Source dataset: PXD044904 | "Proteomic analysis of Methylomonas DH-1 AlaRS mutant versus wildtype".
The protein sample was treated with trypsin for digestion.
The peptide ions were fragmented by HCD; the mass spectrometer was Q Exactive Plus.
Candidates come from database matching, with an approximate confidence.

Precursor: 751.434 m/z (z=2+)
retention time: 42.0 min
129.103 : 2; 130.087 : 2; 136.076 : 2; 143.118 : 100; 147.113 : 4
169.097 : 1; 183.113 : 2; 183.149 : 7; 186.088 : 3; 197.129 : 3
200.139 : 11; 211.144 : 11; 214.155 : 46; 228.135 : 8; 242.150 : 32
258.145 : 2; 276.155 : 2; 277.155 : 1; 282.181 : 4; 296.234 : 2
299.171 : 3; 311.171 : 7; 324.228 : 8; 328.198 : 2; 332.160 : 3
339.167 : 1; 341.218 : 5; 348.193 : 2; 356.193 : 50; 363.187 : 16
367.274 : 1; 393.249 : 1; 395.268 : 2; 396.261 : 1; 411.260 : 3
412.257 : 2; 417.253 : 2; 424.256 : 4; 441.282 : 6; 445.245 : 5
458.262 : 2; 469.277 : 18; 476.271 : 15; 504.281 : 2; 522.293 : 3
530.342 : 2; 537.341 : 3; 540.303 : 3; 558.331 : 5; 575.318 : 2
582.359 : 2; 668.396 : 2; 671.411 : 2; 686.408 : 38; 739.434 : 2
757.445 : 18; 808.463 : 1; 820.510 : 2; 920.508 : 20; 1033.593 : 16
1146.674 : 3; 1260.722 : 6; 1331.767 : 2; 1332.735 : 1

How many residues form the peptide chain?
13 residues long.

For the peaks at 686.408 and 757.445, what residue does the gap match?
With a residue mass of 71.037, alanine (A) matches the gap of 71.037.

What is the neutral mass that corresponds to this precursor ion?
Evaluating 2 × (m/z − 1.00728) gives 1500.853 Da.

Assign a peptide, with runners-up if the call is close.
{"(cam)-LANILYAPIISEK": "fairly confident"}

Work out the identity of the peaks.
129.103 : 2 y1-H2O; 130.087 : 2 y1-NH3; 136.076 : 2 imm(Y); 143.118 : 100 a1; 147.113 : 4 y1
169.097 : 1 int. AP; 183.113 : 2 n/a; 183.149 : 7 int. PI-CO; 186.088 : 3 int. AN; 197.129 : 3 n/a
200.139 : 11 int. NI-CO; 211.144 : 11 int. PI; 214.155 : 46 a2; 228.135 : 8 int. NI; 242.150 : 32 b2
258.145 : 2 y2-H2O; 276.155 : 2 y2; 277.155 : 1 int. LY; 282.181 : 4 int. API; 296.234 : 2 n/a
299.171 : 3 int. ANI; 311.171 : 7 n/a; 324.228 : 8 int. PII; 328.198 : 2 a3; 332.160 : 3 int. YAP
339.167 : 1 b3-NH3; 341.218 : 5 int. NIL; 348.193 : 2 int. LYA; 356.193 : 50 b3; 363.187 : 16 y3
367.274 : 1 n/a; 393.249 : 1 n/a; 395.268 : 2 int. APII; 396.261 : 1 n/a; 411.260 : 3 int. PIIS
412.257 : 2 int. ANIL; 417.253 : 2 n/a; 424.256 : 4 n/a; 441.282 : 6 a4; 445.245 : 5 int. LYAP
458.262 : 2 y4-H2O; 469.277 : 18 b4; 476.271 : 15 y4; 504.281 : 2 int. NILY; 522.293 : 3 n/a
530.342 : 2 n/a; 537.341 : 3 n/a; 540.303 : 3 int. PIISE; 558.331 : 5 n/a; 575.318 : 2 n/a
582.359 : 2 b5; 668.396 : 2 y6-H2O; 671.411 : 2 n/a; 686.408 : 38 y6; 739.434 : 2 y7-H2O
757.445 : 18 y7; 808.463 : 1 n/a; 820.510 : 2 n/a; 920.508 : 20 y8; 1033.593 : 16 y9
1146.674 : 3 y10; 1260.722 : 6 y11; 1331.767 : 2 y12; 1332.735 : 1 n/a

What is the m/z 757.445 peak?
Assignment for m/z 757.445: y7, i.e. the last 7 residues (APIISEK), charge 1+.

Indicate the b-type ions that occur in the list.
b2, b3, b4 and b5.

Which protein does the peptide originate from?
Large ribosomal subunit protein uL23 (rplW, A0A177NZX5, Methylomonas koyamae), residues 8 to 20.

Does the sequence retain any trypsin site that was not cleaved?
No.